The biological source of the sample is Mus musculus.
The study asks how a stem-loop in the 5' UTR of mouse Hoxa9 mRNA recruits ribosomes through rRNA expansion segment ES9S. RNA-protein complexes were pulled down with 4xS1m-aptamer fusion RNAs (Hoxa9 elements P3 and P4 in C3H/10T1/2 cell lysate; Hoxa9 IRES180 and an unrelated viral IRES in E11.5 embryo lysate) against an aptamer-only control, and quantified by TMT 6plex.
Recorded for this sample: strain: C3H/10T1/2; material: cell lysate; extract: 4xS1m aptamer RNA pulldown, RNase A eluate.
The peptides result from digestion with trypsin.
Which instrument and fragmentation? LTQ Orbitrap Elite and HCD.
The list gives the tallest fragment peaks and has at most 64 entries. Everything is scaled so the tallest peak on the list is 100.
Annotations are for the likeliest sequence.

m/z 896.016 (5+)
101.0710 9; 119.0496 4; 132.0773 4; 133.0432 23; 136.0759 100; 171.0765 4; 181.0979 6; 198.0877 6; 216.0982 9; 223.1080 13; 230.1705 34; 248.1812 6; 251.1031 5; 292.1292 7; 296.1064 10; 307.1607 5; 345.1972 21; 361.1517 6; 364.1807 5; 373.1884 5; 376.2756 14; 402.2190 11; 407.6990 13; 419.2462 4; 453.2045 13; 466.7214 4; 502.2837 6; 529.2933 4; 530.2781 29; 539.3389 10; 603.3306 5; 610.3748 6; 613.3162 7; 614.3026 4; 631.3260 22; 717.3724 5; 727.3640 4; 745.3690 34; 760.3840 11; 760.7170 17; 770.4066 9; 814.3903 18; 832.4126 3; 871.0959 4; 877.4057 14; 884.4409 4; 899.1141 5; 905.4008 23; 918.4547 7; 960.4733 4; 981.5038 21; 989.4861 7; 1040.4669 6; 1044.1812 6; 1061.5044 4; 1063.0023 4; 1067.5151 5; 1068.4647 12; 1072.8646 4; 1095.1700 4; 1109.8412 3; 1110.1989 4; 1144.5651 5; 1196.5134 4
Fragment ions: y1 +K(+229.16) = 376.2756, y2 +Y = 539.3389, y3 +A = 610.3748, y4 +C(+57.02) = 770.4066, y6 +PN = 981.5038, y7 +Y = 1144.5651, y15+++ = 760.3840, y17+++ +TD = 832.4126, y19+++ +SI = 899.1141, b1 +(+229.16)-N(+0.98) = 345.1972, b2 +G = 402.2190, b3 +Q = 530.2781, b4 +T = 631.3260, b5 +N = 745.3690, b6 +C(+57.02) = 905.4008, b7 +Y = 1068.4647, b8 +Q = 1196.5134, b4-H2O = 613.3162, b4-NH3 = 614.3026, b5-H2O = 727.3640, a3 = 502.2837, a4 = 603.3306, a5 = 717.3724, a6 = 877.4057, a7 = 1040.4669, int(TN-H2O) = 198.0877, int(TN) = 216.0982, int(SY-CO) = 223.1080, int(SY) = 251.1031, int(YQ) = 292.1292, imm(Q) = 101.0710, imm(C(cam)) = 133.0432, imm(Y) = 136.0759, cleaved tag = 230.1705, y15+++ 13C = 760.7170
What it could be:
- (+229.16)-N(+0.98)GQTNC(+57.02)YQSYSTM(+15.99)SITDC(+57.02)RETGSSK(+229.16)YPNC(+57.02)AYK(+229.16) - very high
Molecular formula: C178[13C]12H294N47[15N]3O66S4; Matched intensity: 75%; Cleavages seen: 17 of 31; Protein match: Ribonuclease pancreatic (RNASE1, P61823); Protein positions: 93-124; Neutral mass: 4475.044 Da; Order not fixed by the main ion series: S9-M13, S14-I15, T16-D17, C18-K25, P27-N28